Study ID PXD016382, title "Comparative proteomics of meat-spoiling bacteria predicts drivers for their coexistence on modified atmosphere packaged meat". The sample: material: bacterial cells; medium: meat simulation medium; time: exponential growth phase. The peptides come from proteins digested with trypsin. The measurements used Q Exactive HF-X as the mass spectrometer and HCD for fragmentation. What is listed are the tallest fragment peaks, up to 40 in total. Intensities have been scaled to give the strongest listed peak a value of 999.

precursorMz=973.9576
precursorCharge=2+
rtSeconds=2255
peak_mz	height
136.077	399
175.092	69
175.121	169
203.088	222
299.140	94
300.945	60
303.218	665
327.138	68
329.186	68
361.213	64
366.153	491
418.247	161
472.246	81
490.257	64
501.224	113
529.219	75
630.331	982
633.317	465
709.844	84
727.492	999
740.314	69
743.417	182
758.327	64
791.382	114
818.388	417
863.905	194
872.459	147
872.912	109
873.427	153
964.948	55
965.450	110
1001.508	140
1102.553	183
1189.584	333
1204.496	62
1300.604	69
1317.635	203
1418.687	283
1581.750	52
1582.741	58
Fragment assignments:
  175.121 y1
  303.218 y2
  418.247 y3
  630.331 y5
  743.417 y6
  872.459 y7
  1001.508 y8
  1102.553 y9
  1189.584 y10
  1317.635 y11
  1418.687 y12
  709.844 y12^2
  1581.750 y13
  791.382 y13^2
  872.912 y14^2
  203.088 b2
  366.153 b3
  529.219 b4
  758.327 b6
  1204.496 b10
  1300.604 y11-17
  863.905 y14-18^2
  740.314 b6-18
  175.092 a2
  501.224 a4
  964.948 p-18^2
  965.450 p-17^2
  299.140 int. YY-28
  327.138 int. YY
  136.077 imm(Y)
  1582.741 y13+i
Matches:
1. MAYYTQSTEEIPDDKR - almost certain
Chemical formula: C83H127N21O31S
Calculated monoisotopic mass: 1945.8728 Da
Share of listed intensity explained: 72%
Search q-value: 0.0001
Residues whose order the peaks leave open: M1-A2, P12-D13